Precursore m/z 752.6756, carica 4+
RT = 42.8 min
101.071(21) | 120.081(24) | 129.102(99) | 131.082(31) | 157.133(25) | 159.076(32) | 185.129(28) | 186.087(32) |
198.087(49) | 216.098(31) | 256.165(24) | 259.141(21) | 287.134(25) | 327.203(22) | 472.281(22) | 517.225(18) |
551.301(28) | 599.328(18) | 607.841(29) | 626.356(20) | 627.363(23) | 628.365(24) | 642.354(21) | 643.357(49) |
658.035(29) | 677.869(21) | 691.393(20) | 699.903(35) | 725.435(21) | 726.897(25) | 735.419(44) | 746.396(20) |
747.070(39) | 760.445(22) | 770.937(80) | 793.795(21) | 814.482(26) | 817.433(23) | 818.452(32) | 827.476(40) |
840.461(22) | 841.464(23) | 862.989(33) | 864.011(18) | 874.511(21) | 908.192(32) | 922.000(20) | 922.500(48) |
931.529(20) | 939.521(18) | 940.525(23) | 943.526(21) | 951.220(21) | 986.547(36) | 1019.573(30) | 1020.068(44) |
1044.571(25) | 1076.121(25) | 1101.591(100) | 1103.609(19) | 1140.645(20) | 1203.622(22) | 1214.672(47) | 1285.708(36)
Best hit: ASGATEIVKIGGAQAIAALALGTESVRPVEK
Confidence in the match: very high, 99%
Modified residues: none | Calculated mass: 3006.6713 Da | Mass error: +0.6 ppm | Matched intensity: 70% | Cleavages seen: 19 of 30 | Protein's organism: Akkermansia muciniphila | Measured neutral mass: 3006.673 Da
Ions assigned:
101.071(21) immonium Q | 120.081(24) ? | 129.102(99) y1-H2O | 131.082(31) a2 | 157.133(25) AI-CO internal | 159.076(32) b2 | 185.129(28) AI internal | 186.087(32) GGA internal |
198.087(49) b3-H2O | 216.098(31) b3 | 256.165(24) AIA internal | 259.141(21) a4 | 287.134(25) b4 | 327.203(22) AIAA internal | 472.281(22) y4 | 517.225(18) b6 |
551.301(28) y10^2 | 599.328(18) y11-NH3^2 | 607.841(29) y11^2 | 626.356(20) ? | 627.363(23) ? | 628.365(24) ? | 642.354(21) b14^2 | 643.357(49) y12^2 |
658.035(29) ? | 677.869(21) b15^2 | 691.393(20) y13-NH3^2 | 699.903(35) y13^2 | 725.435(21) ? | 726.897(25) y14-NH3^2 | 735.419(44) y14^2 | 746.396(20) ? |
747.070(39) ? | 760.445(22) y23^3 | 770.937(80) y15^2 | 793.795(21) ? | 814.482(26) y7 | 817.433(23) ? | 818.452(32) ? | 827.476(40) y16^2 |
840.461(22) b9-NH3 | 841.464(23) b9-NH3+i | 862.989(33) y17^2 | 864.011(18) ? | 874.511(21) ? | 908.192(32) ? | 922.000(20) ? | 922.500(48) ? |
931.529(20) y28^3 | 939.521(18) ? | 940.525(23) ? | 943.526(21) y8 | 951.220(21) ? | 986.547(36) ? | 1019.573(30) y21^2 | 1020.068(44) y21^2+i |
1044.571(25) y9 | 1076.121(25) y22^2 | 1101.591(100) y10 | 1103.609(19) ? | 1140.645(20) ? | 1203.622(22) ? | 1214.672(47) y11 | 1285.708(36) y12

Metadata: The sample derives from Akkermansia muciniphila ATCC BAA-835. Sample conditions: strain: MucT (ATCC BAA-835); material: cells; medium: basal medium; treatment: vehicle control; time: 21 h. The protease used was trypsin. MS/MS on Orbitrap Exploris 480, fragmentation by HCD.